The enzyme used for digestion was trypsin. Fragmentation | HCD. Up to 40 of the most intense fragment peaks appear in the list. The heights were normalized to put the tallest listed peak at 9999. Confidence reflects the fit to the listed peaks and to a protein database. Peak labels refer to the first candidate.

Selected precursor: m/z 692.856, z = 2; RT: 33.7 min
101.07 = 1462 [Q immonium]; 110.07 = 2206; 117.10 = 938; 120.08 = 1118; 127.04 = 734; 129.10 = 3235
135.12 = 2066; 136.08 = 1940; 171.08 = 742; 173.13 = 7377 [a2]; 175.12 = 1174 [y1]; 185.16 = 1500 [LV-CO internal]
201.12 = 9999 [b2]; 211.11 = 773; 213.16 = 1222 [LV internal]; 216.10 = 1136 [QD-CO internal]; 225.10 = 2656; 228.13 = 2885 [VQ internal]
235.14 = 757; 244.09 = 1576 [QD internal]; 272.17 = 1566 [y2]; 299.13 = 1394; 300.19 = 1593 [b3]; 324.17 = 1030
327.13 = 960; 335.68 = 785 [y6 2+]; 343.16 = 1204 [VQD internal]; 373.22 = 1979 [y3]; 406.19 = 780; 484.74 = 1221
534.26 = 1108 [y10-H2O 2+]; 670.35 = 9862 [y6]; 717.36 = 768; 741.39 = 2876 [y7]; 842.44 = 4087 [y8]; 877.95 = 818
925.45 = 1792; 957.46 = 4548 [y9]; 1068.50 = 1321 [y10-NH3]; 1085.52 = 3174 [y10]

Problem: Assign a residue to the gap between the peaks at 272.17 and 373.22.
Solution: A difference of 101.05 is observed; it matches threonine (T), residue mass 101.05.

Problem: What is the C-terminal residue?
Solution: Arginine, written R.

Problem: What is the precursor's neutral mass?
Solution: From (m/z − 1.00728) × 2 we get 1383.697 Da.

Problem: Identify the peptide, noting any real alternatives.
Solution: SLVQDTAPAETPR, near certain

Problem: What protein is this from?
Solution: Heme oxygenase 1 (Hmox1, P14901), residues 242 to 254.

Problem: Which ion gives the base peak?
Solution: The identity of the m/z 201.12 peak is b2: the first 2 residues (SL), charge 1+.

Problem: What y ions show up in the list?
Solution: y1, y2, y3, y6, y7, y8, y9 and y10.